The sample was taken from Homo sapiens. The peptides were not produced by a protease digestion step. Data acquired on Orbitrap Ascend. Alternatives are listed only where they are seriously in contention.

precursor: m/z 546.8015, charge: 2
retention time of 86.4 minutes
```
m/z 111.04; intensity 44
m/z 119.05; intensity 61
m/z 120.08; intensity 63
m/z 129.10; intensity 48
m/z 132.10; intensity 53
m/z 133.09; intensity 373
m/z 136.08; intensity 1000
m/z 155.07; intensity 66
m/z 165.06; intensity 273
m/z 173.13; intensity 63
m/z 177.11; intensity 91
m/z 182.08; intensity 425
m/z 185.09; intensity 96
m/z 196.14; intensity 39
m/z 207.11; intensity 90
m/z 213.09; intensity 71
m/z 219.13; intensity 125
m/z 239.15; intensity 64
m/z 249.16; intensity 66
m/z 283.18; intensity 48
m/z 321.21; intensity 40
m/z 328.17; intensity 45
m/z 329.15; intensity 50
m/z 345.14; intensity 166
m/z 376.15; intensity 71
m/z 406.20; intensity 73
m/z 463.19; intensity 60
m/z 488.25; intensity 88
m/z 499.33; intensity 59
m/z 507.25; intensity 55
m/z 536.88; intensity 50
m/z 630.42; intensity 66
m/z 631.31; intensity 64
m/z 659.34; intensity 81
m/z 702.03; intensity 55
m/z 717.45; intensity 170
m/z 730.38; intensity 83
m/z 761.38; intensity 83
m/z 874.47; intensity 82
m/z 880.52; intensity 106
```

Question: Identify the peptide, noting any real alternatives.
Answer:
  DPYSGKLISL (secure, 99%)

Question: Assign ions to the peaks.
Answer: Imm-Y at 136.08 | y7+ at 717.45 | y2+ at 219.13 | y8+ at 880.52 | a2+ at 185.09 | b7+ at 761.38 | b8+ at 874.47 | b2+ at 213.09 | b3+ at 376.15 | y6+ at 630.42 | b4+ at 463.19 | y1+ at 132.10

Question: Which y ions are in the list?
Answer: y1, y2, y6, y7 and y8.